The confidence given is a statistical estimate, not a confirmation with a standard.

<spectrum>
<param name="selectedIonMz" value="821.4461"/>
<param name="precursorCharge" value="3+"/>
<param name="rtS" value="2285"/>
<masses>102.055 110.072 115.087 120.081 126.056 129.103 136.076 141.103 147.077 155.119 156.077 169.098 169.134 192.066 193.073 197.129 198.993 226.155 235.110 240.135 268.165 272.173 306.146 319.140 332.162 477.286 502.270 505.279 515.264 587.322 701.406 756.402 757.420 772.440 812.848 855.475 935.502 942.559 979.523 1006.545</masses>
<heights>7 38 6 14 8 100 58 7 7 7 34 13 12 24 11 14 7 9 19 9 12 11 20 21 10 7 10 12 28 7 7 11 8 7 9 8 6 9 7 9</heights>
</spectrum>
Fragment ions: imm. H 110.07, imm. Y 136.08, y1 156.08, int(AAP) 240.14, int(APV) 268.17, int(YAA) 306.15, y2 319.14, int(YAP) 332.16, a5 477.29, int(PVAYA) 502.27, b5 505.28, y4 515.26, b7 701.41, y7 756.40, b8 772.44, y8 855.48, b9 935.50, y19(2+) 979.52, b10 1006.55
Putative IDs:
  KYAAAPVAYAPAYAAKVAAVPVYH (0.90)
Modifications: none | Chemical formula: C119H176N28O29 | Calculated monoisotopic mass: 2461.3158 Da | Mass error: +0.3 ppm | Explained intensity: 50% | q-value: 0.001 | Species: Diaphorina citri | Residues the ladder does not order: K1-A5, P6-V7, P11-K16, A18-V20, P21-V22

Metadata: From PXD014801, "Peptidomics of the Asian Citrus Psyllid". Origin (species): Diaphorina citri. The study develops methods to extract endogenous peptides from the Asian citrus psyllid, the insect vector of the bacteria causing Huanglongbing, and describes its native peptidome with a focus on candidate neuropeptides. Phenol, chloroform/methanol and TCA/acetone extraction methods were compared. No protease was used to prepare these peptides. The instrument was Orbitrap Fusion Lumos.